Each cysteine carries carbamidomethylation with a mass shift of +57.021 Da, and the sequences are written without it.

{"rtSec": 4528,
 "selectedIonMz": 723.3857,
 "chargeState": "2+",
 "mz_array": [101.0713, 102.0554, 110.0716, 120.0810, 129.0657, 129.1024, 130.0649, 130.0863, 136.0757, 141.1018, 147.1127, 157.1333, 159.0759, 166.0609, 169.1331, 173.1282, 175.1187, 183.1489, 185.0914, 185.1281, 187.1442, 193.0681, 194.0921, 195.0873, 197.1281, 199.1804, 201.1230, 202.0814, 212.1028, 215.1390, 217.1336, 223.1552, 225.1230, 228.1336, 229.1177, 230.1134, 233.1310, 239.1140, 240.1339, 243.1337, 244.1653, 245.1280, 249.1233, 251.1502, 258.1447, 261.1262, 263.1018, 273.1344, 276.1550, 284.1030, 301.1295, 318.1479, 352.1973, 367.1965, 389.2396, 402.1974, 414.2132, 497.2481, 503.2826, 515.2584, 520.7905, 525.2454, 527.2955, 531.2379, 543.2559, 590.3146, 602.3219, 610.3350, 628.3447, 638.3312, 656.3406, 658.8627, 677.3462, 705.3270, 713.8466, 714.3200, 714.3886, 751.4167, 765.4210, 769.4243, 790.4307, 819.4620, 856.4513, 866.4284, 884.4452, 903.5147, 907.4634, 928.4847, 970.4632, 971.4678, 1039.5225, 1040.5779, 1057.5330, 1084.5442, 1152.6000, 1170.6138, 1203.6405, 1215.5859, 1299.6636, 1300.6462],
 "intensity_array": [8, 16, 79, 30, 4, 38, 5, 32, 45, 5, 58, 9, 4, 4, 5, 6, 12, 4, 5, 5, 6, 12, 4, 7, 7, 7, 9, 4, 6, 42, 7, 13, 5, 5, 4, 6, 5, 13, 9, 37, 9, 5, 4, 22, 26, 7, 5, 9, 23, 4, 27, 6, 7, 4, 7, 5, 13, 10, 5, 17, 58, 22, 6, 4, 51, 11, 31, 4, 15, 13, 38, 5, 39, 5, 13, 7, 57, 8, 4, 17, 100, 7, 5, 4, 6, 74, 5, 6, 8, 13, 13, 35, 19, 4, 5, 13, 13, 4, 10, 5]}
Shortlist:
1. ELYHIISSNLEK (prob. 0.99)
Monoisotopic mass: 1444.7562 Da; Protein match: Proteasome activator complex subunit 2 (PSME2, Q9UL46); Residues: 215-226
Annotated peaks: 102.06 [a1], 110.07 [imm(H)], 129.10 [y1-18], 130.09 [y1-17], 136.08 [imm(Y)], 147.11 [y1], 173.13 [internal-IS-28], 201.12 [internal-IS], 202.08 [internal-SN], 215.14 [a2], 223.16 [internal-HI-28], 225.12 [b2-18], 228.13 [internal-NL], 243.13 [b2], 251.15 [internal-HI], 258.14 [y2-18], 273.13 [internal-YH-28], 276.16 [y2], 301.13 [internal-YH], 389.24 [y3], 402.20 [internal-ISSN], 414.21 [internal-LYH], 503.28 [y4], 515.26 [a4], 520.79 [y9^2], 525.25 [b4-18], 527.30 [internal-LYHI], 543.26 [b4], 590.31 [y5], 602.32 [y10^2], 628.34 [a5], 638.33 [b5-18], 656.34 [b5], 658.86 [y11^2], 677.35 [y6], 751.42 [b6-18], 769.42 [b6], 790.43 [y7], 856.45 [b7], 903.51 [y8], 1039.52 [b9-18], 1040.58 [y9], 1057.53 [b9], 1152.60 [b10-18], 1170.61 [b10], 1203.64 [y10], 1299.66 [b11]

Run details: The origin of the sample is Homo sapiens. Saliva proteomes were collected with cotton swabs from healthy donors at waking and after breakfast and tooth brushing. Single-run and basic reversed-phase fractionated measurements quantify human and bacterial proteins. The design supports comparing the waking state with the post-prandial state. Conditions of this sample: material: saliva; clinical group: healthy; fraction: 8. Peptide fragmentation: HCD.